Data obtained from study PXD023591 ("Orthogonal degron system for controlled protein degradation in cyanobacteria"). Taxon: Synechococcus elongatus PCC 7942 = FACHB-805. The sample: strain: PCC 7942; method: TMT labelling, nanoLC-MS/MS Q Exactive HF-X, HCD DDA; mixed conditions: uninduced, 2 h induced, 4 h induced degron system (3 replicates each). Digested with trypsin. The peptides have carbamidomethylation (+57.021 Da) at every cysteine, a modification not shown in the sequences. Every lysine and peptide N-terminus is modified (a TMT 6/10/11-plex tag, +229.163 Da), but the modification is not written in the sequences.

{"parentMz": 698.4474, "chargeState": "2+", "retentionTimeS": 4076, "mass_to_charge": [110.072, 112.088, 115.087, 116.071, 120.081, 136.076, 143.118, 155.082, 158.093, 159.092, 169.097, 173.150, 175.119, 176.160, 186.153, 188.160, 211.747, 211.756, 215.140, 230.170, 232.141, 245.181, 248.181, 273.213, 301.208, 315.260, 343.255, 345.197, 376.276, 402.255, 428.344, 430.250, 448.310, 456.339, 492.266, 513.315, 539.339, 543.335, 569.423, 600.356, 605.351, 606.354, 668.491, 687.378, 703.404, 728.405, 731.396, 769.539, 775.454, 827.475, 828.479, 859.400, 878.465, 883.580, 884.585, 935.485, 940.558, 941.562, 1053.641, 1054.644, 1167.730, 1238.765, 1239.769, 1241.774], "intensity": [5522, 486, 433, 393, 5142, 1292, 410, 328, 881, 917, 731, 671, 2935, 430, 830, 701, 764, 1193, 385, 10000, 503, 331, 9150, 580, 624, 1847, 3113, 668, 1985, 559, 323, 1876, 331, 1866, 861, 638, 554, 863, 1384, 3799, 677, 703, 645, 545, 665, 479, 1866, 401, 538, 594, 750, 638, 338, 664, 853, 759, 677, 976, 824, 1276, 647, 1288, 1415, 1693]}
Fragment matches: 175.119 (y1 +R) | 232.141 (y2 +G) | 513.315 (y5 +PAI) | 728.405 (y7 +TN) | 827.475 (y8 +V) | 940.558 (y9 +I) | 1053.641 (y10 +L) | 343.255 (b1 +L) | 456.339 (b2 +L) | 569.423 (b3 +I) | 668.491 (b4 +V) | 769.539 (b5 +T) | 883.580 (b6 +N) | 158.093 (y1-NH3) | 315.260 (a1) | 428.344 (a2) | 112.088 (immonium R-NH3) | 230.170 (cleaved tag)
Match: LLIVTNPAIGR
Match confidence: near certain, 99%
Runners-up: -
Mods: only the fixed ones | Calculated mass: 1394.8812 Da | Precursor mass error: -0.7 ppm | Share of listed intensity explained: 33% | Protein: 3-dehydroquinate synthase (aroB, Q5N3D4) | Protein positions: 41-51 | Species: Synechococcus sp.